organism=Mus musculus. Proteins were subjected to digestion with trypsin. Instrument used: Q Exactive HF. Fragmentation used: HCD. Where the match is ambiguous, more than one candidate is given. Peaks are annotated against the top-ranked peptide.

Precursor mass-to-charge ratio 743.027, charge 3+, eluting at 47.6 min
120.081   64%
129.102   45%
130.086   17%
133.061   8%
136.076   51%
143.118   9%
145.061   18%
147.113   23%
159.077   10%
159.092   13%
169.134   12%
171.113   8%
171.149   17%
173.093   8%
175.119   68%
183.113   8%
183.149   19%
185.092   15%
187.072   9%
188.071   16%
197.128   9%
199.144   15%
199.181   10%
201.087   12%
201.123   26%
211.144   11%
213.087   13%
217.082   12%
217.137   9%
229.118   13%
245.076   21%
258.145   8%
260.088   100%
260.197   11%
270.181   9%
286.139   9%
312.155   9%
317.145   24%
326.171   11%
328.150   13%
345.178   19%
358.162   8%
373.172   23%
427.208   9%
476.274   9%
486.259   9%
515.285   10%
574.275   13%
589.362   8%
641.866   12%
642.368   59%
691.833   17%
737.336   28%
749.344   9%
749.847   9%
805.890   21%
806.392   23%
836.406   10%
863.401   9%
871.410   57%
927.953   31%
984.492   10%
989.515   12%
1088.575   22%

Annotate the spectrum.
y1 175.119, y3 427.208, y4 574.275, y5 737.336, y6 836.406, y10^2+ 691.833, y11^2+ 749.344, y12^2+ 805.890, y13^2+ 871.410, y14^2+ 927.953, y15^2+ 984.492, b2 145.061, b3 260.088, b4 373.172, b5 486.259, a4 345.178, int DL-CO 201.123, int DL 229.118, int GDL 286.139, immonium F 120.081, immonium Y 136.076, y11^2+ 13C 749.847, y12^2+ 13C 806.392

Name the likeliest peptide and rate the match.
SGDLLMIDRENFVYFHDR (near certain)

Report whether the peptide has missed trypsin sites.
Total missed: 1 (after R9).